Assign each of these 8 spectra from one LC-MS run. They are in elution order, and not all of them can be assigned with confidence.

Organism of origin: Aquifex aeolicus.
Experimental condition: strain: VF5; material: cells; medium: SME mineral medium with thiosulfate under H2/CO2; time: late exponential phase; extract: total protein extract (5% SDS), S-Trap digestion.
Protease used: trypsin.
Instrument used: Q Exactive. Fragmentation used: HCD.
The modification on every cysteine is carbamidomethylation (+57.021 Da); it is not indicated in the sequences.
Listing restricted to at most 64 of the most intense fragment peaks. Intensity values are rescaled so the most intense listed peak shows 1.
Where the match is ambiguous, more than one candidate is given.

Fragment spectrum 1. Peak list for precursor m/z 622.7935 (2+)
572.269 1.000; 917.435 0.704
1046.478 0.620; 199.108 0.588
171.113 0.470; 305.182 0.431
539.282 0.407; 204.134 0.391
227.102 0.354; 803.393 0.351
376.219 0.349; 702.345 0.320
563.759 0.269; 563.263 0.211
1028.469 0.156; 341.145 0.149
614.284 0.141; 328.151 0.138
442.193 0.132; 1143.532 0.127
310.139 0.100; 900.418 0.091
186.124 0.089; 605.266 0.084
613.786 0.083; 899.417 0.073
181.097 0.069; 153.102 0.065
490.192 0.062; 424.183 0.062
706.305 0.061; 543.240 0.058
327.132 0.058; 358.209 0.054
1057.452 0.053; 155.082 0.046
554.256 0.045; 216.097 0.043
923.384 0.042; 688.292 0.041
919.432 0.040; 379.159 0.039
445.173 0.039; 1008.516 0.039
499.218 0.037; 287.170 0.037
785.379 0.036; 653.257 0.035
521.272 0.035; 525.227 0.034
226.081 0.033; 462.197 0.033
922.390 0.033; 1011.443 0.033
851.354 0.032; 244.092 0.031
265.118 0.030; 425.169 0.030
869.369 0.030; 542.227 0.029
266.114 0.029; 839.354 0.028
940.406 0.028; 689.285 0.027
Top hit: TPELMYEYAK
Est. probability: 0.65
Neutral mass: 1243.572 Da
Identified fragments:
572.269 1.000 "b(5)"; 917.435 0.704 "y(7)"
1046.478 0.620 "y(8)"; 199.108 0.588 "b(2)"
171.113 0.470 "a(2)"; 305.182 0.431 "none"
539.282 0.407 "none"; 204.134 0.391 "none"
227.102 0.354 "int(PE)"; 803.393 0.351 "none"
376.219 0.349 "none"; 702.345 0.320 "none"
563.759 0.269 "y(9)-NH3++"; 563.263 0.211 "y(9)-H2O++"
1028.469 0.156 "y(8)-H2O"; 341.145 0.149 "none"
614.284 0.141 "precursor-NH3++"; 328.151 0.138 "b(3)"
442.193 0.132 "none"; 1143.532 0.127 "y(9)"
310.139 0.100 "b(3)-H2O"; 900.418 0.091 "y(7)-NH3"
186.124 0.089 "none"; 605.266 0.084 "none"
613.786 0.083 "precursor-H2O++"; 899.417 0.073 "y(7)-H2O"
181.097 0.069 "b(2)-H2O"; 153.102 0.065 "none"
490.192 0.062 "none"; 424.183 0.062 "none"
706.305 0.061 "none"; 543.240 0.058 "none"
327.132 0.058 "none"; 358.209 0.054 "none"
1057.452 0.053 "none"; 155.082 0.046 "none"
554.256 0.045 "b(5)-H2O"; 216.097 0.043 "none"
923.384 0.042 "none"; 688.292 0.041 "none"
919.432 0.040 "none"; 379.159 0.039 "none"
445.173 0.039 "none"; 1008.516 0.039 "none"
499.218 0.037 "none"; 287.170 0.037 "none"
785.379 0.036 "none"; 653.257 0.035 "none"
521.272 0.035 "none"; 525.227 0.034 "none"
226.081 0.033 "none"; 462.197 0.033 "none"
922.390 0.033 "none"; 1011.443 0.033 "none"
851.354 0.032 "none"; 244.092 0.031 "none"
265.118 0.030 "none"; 425.169 0.030 "none"
869.369 0.030 "none"; 542.227 0.029 "none"
266.114 0.029 "none"; 839.354 0.028 "none"
940.406 0.028 "none"; 689.285 0.027 "none"

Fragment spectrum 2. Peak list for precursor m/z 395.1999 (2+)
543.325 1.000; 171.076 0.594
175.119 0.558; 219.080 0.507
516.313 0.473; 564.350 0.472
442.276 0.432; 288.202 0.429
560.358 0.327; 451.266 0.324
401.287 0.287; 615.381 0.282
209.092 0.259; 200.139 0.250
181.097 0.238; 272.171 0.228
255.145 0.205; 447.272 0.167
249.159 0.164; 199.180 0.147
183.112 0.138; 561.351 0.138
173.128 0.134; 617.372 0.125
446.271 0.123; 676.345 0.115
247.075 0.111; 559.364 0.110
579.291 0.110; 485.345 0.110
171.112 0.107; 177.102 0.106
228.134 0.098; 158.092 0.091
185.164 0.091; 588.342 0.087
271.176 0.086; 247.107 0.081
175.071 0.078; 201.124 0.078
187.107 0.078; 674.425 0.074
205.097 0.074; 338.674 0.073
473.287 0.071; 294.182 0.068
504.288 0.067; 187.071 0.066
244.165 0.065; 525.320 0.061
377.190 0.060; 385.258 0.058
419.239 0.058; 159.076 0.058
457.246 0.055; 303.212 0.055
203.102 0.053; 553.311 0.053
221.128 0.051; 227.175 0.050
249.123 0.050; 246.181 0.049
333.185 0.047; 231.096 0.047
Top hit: DMTGLPR
Est. probability: 0.98
Molecular formula: C32H56N10O11S
Explained intensity: 30%
Taxon: Aquifex aeolicus
Neutral mass: 788.385 Da
Identified fragments:
543.325 1.000 "y(5)"; 171.076 0.594 "none"
175.119 0.558 "y(1)"; 219.080 0.507 "a(2)"
516.313 0.473 "none"; 564.350 0.472 "none"
442.276 0.432 "y(4)"; 288.202 0.429 "none"
560.358 0.327 "none"; 451.266 0.324 "none"
401.287 0.287 "none"; 615.381 0.282 "none"
209.092 0.259 "none"; 200.139 0.250 "none"
181.097 0.238 "none"; 272.171 0.228 "y(2)"
255.145 0.205 "y(2)-NH3"; 447.272 0.167 "none"
249.159 0.164 "none"; 199.180 0.147 "none"
183.112 0.138 "none"; 561.351 0.138 "none"
173.128 0.134 "none"; 617.372 0.125 "none"
446.271 0.123 "none"; 676.345 0.115 "none"
247.075 0.111 "b(2)"; 559.364 0.110 "none"
579.291 0.110 "none"; 485.345 0.110 "none"
171.112 0.107 "none"; 177.102 0.106 "none"
228.134 0.098 "none"; 158.092 0.091 "y(1)-NH3"
185.164 0.091 "none"; 588.342 0.087 "none"
271.176 0.086 "none"; 247.107 0.081 "none"
175.071 0.078 "none"; 201.124 0.078 "none"
187.107 0.078 "none"; 674.425 0.074 "none"
205.097 0.074 "none"; 338.674 0.073 "none"
473.287 0.071 "none"; 294.182 0.068 "none"
504.288 0.067 "none"; 187.071 0.066 "none"
244.165 0.065 "none"; 525.320 0.061 "y(5)-H2O"
377.190 0.060 "none"; 385.258 0.058 "y(3)"
419.239 0.058 "none"; 159.076 0.058 "none"
457.246 0.055 "none"; 303.212 0.055 "none"
203.102 0.053 "none"; 553.311 0.053 "none"
221.128 0.051 "none"; 227.175 0.050 "none"
249.123 0.050 "none"; 246.181 0.049 "none"
333.185 0.047 "none"; 231.096 0.047 "none"

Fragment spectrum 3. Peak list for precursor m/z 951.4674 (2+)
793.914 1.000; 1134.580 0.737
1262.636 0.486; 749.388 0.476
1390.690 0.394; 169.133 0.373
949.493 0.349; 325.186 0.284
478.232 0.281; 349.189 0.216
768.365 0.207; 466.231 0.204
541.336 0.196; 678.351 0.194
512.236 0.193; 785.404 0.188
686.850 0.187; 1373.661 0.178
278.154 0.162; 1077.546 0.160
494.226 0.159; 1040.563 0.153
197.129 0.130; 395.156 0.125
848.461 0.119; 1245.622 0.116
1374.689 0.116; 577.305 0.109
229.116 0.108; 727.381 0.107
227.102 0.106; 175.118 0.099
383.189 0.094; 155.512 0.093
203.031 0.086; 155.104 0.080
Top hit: EGEPVQQGQTVATVEAMK
Est. probability: 0.99
Molecular formula: C79H132N22O30S
Explained intensity: 85%
Taxon: Aquifex aeolicus
Neutral mass: 1900.920 Da
Identified fragments:
793.914 1.000 "y(15)++"; 1134.580 0.737 "y(11)"
1262.636 0.486 "y(12)"; 749.388 0.476 "y(7)"
1390.690 0.394 "y(13)"; 169.133 0.373 "int(PV-CO)"
949.493 0.349 "y(9)"; 325.186 0.284 "int(PVQ)"
478.232 0.281 "y(4)"; 349.189 0.216 "y(3)"
768.365 0.207 "b(7)"; 466.231 0.204 "none"
541.336 0.196 "none"; 678.351 0.194 "y(6)"
512.236 0.193 "b(5)"; 785.404 0.188 "y(15)-NH3++"
686.850 0.187 "y(13)-H2O++"; 1373.661 0.178 "y(13)-NH3"
278.154 0.162 "y(2)"; 1077.546 0.160 "y(10)"
494.226 0.159 "b(5)-H2O"; 1040.563 0.153 "none"
197.129 0.130 "int(PV)"; 395.156 0.125 "b(4)-H2O"
848.461 0.119 "y(8)"; 1245.622 0.116 "y(12)-NH3"
1374.689 0.116 "none"; 577.305 0.109 "y(5)"
229.116 0.108 "none"; 727.381 0.107 "none"
227.102 0.106 "int(EP)"; 175.118 0.099 "none"
383.189 0.094 "int(GEPV)"; 155.512 0.093 "none"
203.031 0.086 "none"; 155.104 0.080 "none"

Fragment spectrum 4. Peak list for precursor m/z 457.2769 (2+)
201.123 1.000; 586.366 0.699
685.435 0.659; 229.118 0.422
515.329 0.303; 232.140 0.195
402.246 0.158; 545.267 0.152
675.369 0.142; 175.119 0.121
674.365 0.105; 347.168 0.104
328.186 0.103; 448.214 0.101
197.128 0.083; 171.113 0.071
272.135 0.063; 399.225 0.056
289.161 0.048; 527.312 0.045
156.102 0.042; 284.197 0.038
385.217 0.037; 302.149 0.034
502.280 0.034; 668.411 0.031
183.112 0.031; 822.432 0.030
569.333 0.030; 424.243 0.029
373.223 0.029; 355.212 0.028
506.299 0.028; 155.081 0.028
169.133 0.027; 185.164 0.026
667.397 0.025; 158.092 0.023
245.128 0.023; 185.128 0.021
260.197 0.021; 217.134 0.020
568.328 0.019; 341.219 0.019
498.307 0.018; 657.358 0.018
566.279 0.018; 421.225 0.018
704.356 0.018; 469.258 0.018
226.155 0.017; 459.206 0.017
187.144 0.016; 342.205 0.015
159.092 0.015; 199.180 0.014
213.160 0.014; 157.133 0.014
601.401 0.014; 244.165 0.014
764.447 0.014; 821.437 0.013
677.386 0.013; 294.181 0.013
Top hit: DIVALINR
Est. probability: 0.99
Molecular formula: C40H72N12O12
Explained intensity: 70%
Taxon: Aquifex aeolicus
Neutral mass: 912.539 Da
Identified fragments:
201.123 1.000 "a(2)"; 586.366 0.699 "y(5)"
685.435 0.659 "y(6)"; 229.118 0.422 "b(2)"
515.329 0.303 "y(4)"; 232.140 0.195 "none"
402.246 0.158 "y(3)"; 545.267 0.152 "none"
675.369 0.142 "none"; 175.119 0.121 "y(1)"
674.365 0.105 "none"; 347.168 0.104 "none"
328.186 0.103 "b(3)"; 448.214 0.101 "none"
197.128 0.083 "none"; 171.113 0.071 "int(VA)"
272.135 0.063 "y(2)-NH3"; 399.225 0.056 "b(4)"
289.161 0.048 "y(2)"; 527.312 0.045 "none"
156.102 0.042 "none"; 284.197 0.038 "int(IVA)"
385.217 0.037 "y(3)-NH3"; 302.149 0.034 "none"
502.280 0.034 "none"; 668.411 0.031 "y(6)-NH3"
183.112 0.031 "none"; 822.432 0.030 "none"
569.333 0.030 "none"; 424.243 0.029 "none"
373.223 0.029 "none"; 355.212 0.028 "none"
506.299 0.028 "none"; 155.081 0.028 "none"
169.133 0.027 "none"; 185.164 0.026 "int(IV-CO)"
667.397 0.025 "none"; 158.092 0.023 "y(1)-NH3"
245.128 0.023 "none"; 185.128 0.021 "int(AL)"
260.197 0.021 "none"; 217.134 0.020 "none"
568.328 0.019 "none"; 341.219 0.019 "int(LIN)"
498.307 0.018 "y(4)-NH3"; 657.358 0.018 "none"
566.279 0.018 "none"; 421.225 0.018 "none"
704.356 0.018 "none"; 469.258 0.018 "none"
226.155 0.017 "none"; 459.206 0.017 "none"
187.144 0.016 "none"; 342.205 0.015 "none"
159.092 0.015 "none"; 199.180 0.014 "none"
213.160 0.014 "int(IV)"; 157.133 0.014 "int(AL-CO)"
601.401 0.014 "none"; 244.165 0.014 "none"
764.447 0.014 "none"; 821.437 0.013 "none"
677.386 0.013 "none"; 294.181 0.013 "none"

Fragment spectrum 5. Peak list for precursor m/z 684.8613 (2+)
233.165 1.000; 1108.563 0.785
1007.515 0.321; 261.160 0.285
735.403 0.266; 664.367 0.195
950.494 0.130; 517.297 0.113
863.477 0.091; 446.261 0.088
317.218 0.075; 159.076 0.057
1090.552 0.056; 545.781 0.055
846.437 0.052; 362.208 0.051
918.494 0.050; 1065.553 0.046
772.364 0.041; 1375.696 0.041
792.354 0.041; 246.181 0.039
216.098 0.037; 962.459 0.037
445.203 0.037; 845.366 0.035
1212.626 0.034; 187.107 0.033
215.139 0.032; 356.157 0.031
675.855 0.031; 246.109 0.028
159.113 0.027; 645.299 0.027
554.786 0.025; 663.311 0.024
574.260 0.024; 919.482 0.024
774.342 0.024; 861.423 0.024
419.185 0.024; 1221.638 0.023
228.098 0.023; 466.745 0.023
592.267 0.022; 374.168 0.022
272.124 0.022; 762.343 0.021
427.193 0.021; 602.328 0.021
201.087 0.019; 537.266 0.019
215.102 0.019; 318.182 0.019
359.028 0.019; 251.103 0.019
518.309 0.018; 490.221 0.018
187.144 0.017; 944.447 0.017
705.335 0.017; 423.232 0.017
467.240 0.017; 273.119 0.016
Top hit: FITGSQAFAEAVK
Est. probability: 0.99
Molecular formula: C63H97N15O19
Explained intensity: 80%
Taxon: Aquifex aeolicus
Neutral mass: 1367.708 Da
Identified fragments:
233.165 1.000 "a(2)"; 1108.563 0.785 "y(11)"
1007.515 0.321 "y(10)"; 261.160 0.285 "b(2)"
735.403 0.266 "y(7)"; 664.367 0.195 "y(6)"
950.494 0.130 "y(9)"; 517.297 0.113 "y(5)"
863.477 0.091 "none"; 446.261 0.088 "y(4)"
317.218 0.075 "y(3)"; 159.076 0.057 "int(TG)"
1090.552 0.056 "y(11)-H2O"; 545.781 0.055 "y(11)-H2O++"
846.437 0.052 "y(8)-NH3"; 362.208 0.051 "b(3)"
918.494 0.050 "none"; 1065.553 0.046 "none"
772.364 0.041 "none"; 1375.696 0.041 "none"
792.354 0.041 "none"; 246.181 0.039 "y(2)"
216.098 0.037 "int(SQ)"; 962.459 0.037 "none"
445.203 0.037 "none"; 845.366 0.035 "none"
1212.626 0.034 "none"; 187.107 0.033 "none"
215.139 0.032 "int(IT)"; 356.157 0.031 "none"
675.855 0.031 "precursor-H2O++"; 246.109 0.028 "int(TGS)"
159.113 0.027 "none"; 645.299 0.027 "none"
554.786 0.025 "y(11)++"; 663.311 0.024 "none"
574.260 0.024 "none"; 919.482 0.024 "none"
774.342 0.024 "none"; 861.423 0.024 "none"
419.185 0.024 "none"; 1221.638 0.023 "y(12)"
228.098 0.023 "int(TGS-H2O)"; 466.745 0.023 "y(9)-H2O++"
592.267 0.022 "none"; 374.168 0.022 "int(TGSQ)"
272.124 0.022 "int(AEA)"; 762.343 0.021 "none"
427.193 0.021 "none"; 602.328 0.021 "none"
201.087 0.019 "int(AE)"; 537.266 0.019 "none"
215.102 0.019 "none"; 318.182 0.019 "none"
359.028 0.019 "none"; 251.103 0.019 "none"
518.309 0.018 "none"; 490.221 0.018 "none"
187.144 0.017 "int(IT-CO)"; 944.447 0.017 "none"
705.335 0.017 "none"; 423.232 0.017 "y(8)-H2O++"
467.240 0.017 "y(9)-NH3++"; 273.119 0.016 "int(GSQ)"

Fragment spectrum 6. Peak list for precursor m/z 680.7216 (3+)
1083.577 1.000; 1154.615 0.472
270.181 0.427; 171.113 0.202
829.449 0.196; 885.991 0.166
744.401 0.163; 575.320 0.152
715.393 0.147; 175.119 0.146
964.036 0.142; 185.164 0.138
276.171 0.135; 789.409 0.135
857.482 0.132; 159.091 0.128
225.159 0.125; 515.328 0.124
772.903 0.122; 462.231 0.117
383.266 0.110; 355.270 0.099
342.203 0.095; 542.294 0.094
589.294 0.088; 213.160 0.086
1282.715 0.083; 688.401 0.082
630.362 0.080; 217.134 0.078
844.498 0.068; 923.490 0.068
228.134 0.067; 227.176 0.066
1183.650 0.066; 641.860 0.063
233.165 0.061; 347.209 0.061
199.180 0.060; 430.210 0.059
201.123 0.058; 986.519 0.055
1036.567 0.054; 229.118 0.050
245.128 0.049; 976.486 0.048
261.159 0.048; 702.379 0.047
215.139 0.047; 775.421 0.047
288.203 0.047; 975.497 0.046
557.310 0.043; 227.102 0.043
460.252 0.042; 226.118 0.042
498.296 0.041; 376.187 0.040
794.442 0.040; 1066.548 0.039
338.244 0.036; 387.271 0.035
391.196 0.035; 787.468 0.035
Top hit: IGVLLDFKAPELNDQVLR
Est. probability: 0.99
Molecular formula: C93H154N24O27
Explained intensity: 75%
Taxon: Aquifex aeolicus
Neutral mass: 2039.143 Da
Identified fragments:
1083.577 1.000 "y(9)"; 1154.615 0.472 "y(10)"
270.181 0.427 "b(3)"; 171.113 0.202 "b(2)"
829.449 0.196 "y(14)++"; 885.991 0.166 "y(15)++"
744.401 0.163 "y(6)"; 575.320 0.152 "none"
715.393 0.147 "y(12)++"; 175.119 0.146 "y(1)"
964.036 0.142 "y(17)++"; 185.164 0.138 "int(VL-CO)"
276.171 0.135 "int(FK)"; 789.409 0.135 "none"
857.482 0.132 "y(7)"; 159.091 0.128 "none"
225.159 0.125 "none"; 515.328 0.124 "y(4)"
772.903 0.122 "y(13)++"; 462.231 0.117 "int(DFKA)"
383.266 0.110 "b(4)"; 355.270 0.099 "a(4)"
342.203 0.095 "int(LLD)"; 542.294 0.094 "y(9)++"
589.294 0.088 "none"; 213.160 0.086 "int(VL)"
1282.715 0.083 "y(11)"; 688.401 0.082 "none"
630.362 0.080 "y(5)"; 217.134 0.078 "none"
844.498 0.068 "none"; 923.490 0.068 "none"
228.134 0.067 "int(LN)"; 227.176 0.066 "int(LL)"
1183.650 0.066 "none"; 641.860 0.063 "y(11)++"
233.165 0.061 "none"; 347.209 0.061 "int(FKA)"
199.180 0.060 "int(LL-CO)"; 430.210 0.059 "none"
201.123 0.058 "int(LD-CO)"; 986.519 0.055 "y(8)"
1036.567 0.054 "none"; 229.118 0.050 "int(LD)"
245.128 0.049 "none"; 976.486 0.048 "none"
261.159 0.048 "none"; 702.379 0.047 "none"
215.139 0.047 "none"; 775.421 0.047 "none"
288.203 0.047 "y(2)"; 975.497 0.046 "none"
557.310 0.043 "none"; 227.102 0.043 "int(PE)"
460.252 0.042 "none"; 226.118 0.042 "none"
498.296 0.041 "none"; 376.187 0.040 "int(LDF)"
794.442 0.040 "none"; 1066.548 0.039 "y(9)-NH3"
338.244 0.036 "none"; 387.271 0.035 "y(3)"
391.196 0.035 "int(DFK)"; 787.468 0.035 "none"

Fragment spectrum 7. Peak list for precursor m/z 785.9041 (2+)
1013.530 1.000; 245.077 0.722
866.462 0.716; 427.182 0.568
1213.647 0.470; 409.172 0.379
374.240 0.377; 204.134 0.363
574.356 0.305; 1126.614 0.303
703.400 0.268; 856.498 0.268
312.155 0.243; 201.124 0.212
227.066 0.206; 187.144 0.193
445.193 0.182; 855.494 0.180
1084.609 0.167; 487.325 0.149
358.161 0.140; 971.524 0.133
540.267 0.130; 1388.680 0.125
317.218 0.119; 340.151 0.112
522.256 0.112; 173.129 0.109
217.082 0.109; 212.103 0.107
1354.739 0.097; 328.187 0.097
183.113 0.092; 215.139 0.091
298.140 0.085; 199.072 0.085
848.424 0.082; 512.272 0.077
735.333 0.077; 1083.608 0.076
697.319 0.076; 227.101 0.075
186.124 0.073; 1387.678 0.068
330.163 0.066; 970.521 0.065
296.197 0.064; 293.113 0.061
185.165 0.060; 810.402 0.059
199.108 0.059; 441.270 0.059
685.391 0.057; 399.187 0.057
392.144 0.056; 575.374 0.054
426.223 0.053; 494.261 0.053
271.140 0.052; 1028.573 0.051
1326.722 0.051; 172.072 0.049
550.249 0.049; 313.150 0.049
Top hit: EDISLFYESLGIGK
Est. probability: 0.99
Molecular formula: C72H111N15O24
Explained intensity: 65%
Taxon: Aquifex aeolicus
Neutral mass: 1569.794 Da
Identified fragments:
1013.530 1.000 "y(9)"; 245.077 0.722 "b(2)"
866.462 0.716 "y(8)"; 427.182 0.568 "b(4)-H2O"
1213.647 0.470 "y(11)"; 409.172 0.379 "none"
374.240 0.377 "y(4)"; 204.134 0.363 "y(2)"
574.356 0.305 "y(6)"; 1126.614 0.303 "y(10)"
703.400 0.268 "y(7)"; 856.498 0.268 "none"
312.155 0.243 "none"; 201.124 0.212 "int(IS)"
227.066 0.206 "b(2)-H2O"; 187.144 0.193 "none"
445.193 0.182 "b(4)"; 855.494 0.180 "none"
1084.609 0.167 "none"; 487.325 0.149 "y(5)"
358.161 0.140 "b(3)"; 971.524 0.133 "none"
540.267 0.130 "b(5)-H2O"; 1388.680 0.125 "none"
317.218 0.119 "y(3)"; 340.151 0.112 "b(3)-H2O"
522.256 0.112 "none"; 173.129 0.109 "int(IS-CO)"
217.082 0.109 "a(2)"; 212.103 0.107 "none"
1354.739 0.097 "none"; 328.187 0.097 "none"
183.113 0.092 "int(IS-H2O)"; 215.139 0.091 "none"
298.140 0.085 "none"; 199.072 0.085 "none"
848.424 0.082 "none"; 512.272 0.077 "none"
735.333 0.077 "none"; 1083.608 0.076 "none"
697.319 0.076 "none"; 227.101 0.075 "none"
186.124 0.073 "y(2)-H2O"; 1387.678 0.068 "none"
330.163 0.066 "a(3)"; 970.521 0.065 "none"
296.197 0.064 "none"; 293.113 0.061 "int(YE)"
185.165 0.060 "none"; 810.402 0.059 "none"
199.108 0.059 "none"; 441.270 0.059 "none"
685.391 0.057 "y(7)-H2O"; 399.187 0.057 "none"
392.144 0.056 "none"; 575.374 0.054 "none"
426.223 0.053 "none"; 494.261 0.053 "none"
271.140 0.052 "none"; 1028.573 0.051 "none"
1326.722 0.051 "y(12)"; 172.072 0.049 "none"
550.249 0.049 "none"; 313.150 0.049 "none"

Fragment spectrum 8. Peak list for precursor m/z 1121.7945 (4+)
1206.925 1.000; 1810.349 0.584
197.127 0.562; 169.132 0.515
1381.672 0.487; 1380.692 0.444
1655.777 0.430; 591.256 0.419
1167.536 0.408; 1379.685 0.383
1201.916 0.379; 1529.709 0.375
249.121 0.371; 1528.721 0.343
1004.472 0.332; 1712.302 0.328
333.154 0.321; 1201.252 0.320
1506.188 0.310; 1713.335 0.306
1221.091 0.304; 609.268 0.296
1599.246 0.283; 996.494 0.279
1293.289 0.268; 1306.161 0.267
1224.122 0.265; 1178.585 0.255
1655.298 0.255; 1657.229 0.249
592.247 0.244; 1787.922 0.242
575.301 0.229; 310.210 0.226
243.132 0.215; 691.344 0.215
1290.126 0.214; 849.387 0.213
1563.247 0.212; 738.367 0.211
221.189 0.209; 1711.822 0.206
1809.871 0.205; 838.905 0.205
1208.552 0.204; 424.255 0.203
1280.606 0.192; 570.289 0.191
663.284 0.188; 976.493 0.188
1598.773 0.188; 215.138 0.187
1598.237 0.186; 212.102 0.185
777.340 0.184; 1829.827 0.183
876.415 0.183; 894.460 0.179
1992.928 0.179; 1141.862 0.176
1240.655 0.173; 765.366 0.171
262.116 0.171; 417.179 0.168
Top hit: EFANFASVPVINALTNMSHPCQILSDVFTLYEHYGEELK
Est. probability: 0.90
Molecular formula: C203H303N49O62S2
Explained intensity: 44%
Taxon: Aquifex aeolicus
Neutral mass: 4483.149 Da
Identified fragments:
1206.925 1.000 "y(31)+++"; 1810.349 0.584 "none"
197.127 0.562 "none"; 169.132 0.515 "none"
1381.672 0.487 "y(11)"; 1380.692 0.444 "none"
1655.777 0.430 "none"; 591.256 0.419 "b(5)-H2O"
1167.536 0.408 "y(9)"; 1379.685 0.383 "y(36)+++"
1201.916 0.379 "none"; 1529.709 0.375 "none"
249.121 0.371 "a(2)"; 1528.721 0.343 "y(12)"
1004.472 0.332 "y(8)"; 1712.302 0.328 "none"
333.154 0.321 "int(FAN)"; 1201.252 0.320 "none"
1506.188 0.310 "y(25)++"; 1713.335 0.306 "none"
1221.091 0.304 "y(20)++"; 609.268 0.296 "b(5)"
1599.246 0.283 "none"; 996.494 0.279 "none"
1293.289 0.268 "none"; 1306.161 0.267 "none"
1224.122 0.265 "none"; 1178.585 0.255 "none"
1655.298 0.255 "y(28)++"; 1657.229 0.249 "none"
592.247 0.244 "b(5)-NH3"; 1787.922 0.242 "none"
575.301 0.229 "y(5)"; 310.210 0.226 "int(PVI)"
243.132 0.215 "none"; 691.344 0.215 "y(11)++"
1290.126 0.214 "none"; 849.387 0.213 "b(8)-NH3"
1563.247 0.212 "none"; 738.367 0.211 "y(6)"
221.189 0.209 "none"; 1711.822 0.206 "y(29)++"
1809.871 0.205 "y(31)++"; 838.905 0.205 "none"
1208.552 0.204 "none"; 424.255 0.203 "int(PVIN)"
1280.606 0.192 "y(10)"; 570.289 0.191 "none"
663.284 0.188 "b(6)-NH3"; 976.493 0.188 "none"
1598.773 0.188 "none"; 215.138 0.187 "none"
1598.237 0.186 "y(27)++"; 212.102 0.185 "none"
777.340 0.184 "none"; 1829.827 0.183 "y(15)"
876.415 0.183 "none"; 894.460 0.179 "none"
1992.928 0.179 "none"; 1141.862 0.176 "none"
1240.655 0.173 "none"; 765.366 0.171 "none"
262.116 0.171 "none"; 417.179 0.168 "none"